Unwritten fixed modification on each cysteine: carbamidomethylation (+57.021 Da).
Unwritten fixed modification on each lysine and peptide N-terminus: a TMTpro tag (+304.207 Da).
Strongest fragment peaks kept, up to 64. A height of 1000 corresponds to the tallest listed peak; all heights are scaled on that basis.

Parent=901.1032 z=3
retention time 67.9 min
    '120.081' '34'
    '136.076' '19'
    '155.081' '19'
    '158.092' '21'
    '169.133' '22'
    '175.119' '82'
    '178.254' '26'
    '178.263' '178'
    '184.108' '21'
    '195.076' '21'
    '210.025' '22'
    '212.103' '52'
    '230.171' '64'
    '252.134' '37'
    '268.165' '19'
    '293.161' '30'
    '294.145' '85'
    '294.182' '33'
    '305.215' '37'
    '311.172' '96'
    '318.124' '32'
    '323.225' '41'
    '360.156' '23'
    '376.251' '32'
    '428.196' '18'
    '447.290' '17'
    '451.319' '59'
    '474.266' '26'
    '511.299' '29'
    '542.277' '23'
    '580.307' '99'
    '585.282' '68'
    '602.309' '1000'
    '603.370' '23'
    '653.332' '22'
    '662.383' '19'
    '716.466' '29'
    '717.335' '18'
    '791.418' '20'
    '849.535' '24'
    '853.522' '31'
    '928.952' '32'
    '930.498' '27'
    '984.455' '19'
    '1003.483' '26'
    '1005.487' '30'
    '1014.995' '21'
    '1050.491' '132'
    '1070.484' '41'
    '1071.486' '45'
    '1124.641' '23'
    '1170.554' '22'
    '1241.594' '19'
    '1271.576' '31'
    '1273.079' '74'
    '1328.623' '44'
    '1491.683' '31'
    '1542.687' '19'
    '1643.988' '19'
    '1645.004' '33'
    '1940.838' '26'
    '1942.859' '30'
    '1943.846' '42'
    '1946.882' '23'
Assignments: 120.081 immonium F, 155.081 int PG, 158.092 y1-NH3, 175.119 y1, 268.165 int PGL, 305.215 tag ion, 318.124 y2-NH3, 360.156 int PDF, 376.251 b1, 428.196 int PGLC, 447.290 b2, 474.266 b7^2, 580.307 b9^2, 585.282 y5-NH3, 602.309 y5, 662.383 b5, 717.335 y6, 791.418 b6, 930.498 b7-NH3, 984.455 b15-NH3^2, 1050.491 b16^2, 1070.484 y9-H2O, 1071.486 y9-NH3, 1542.687 y12
Ranked matches: {"AASGAERPDFCFLEEDPGLCR": "strong, 90%"}
Modified residues: only the fixed ones
Formula: C109[13C]7H178N30[15N]2O38S2
Precursor mass error: +10.4 ppm
Bonds covered: 9 of 20
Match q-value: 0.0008
Species: Mus musculus
Observed mass: 2700.288 Da
Order taken from the database: S3-A5, P8-D9, F10-E15, P17-C20

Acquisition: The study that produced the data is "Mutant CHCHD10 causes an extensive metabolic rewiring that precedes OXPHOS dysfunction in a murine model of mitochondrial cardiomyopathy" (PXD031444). Sample species: Mus musculus. The sample: material: heart. The proteins underwent trypsin digestion. Spectra from Orbitrap Fusion Lumos, fragmentation method HCD.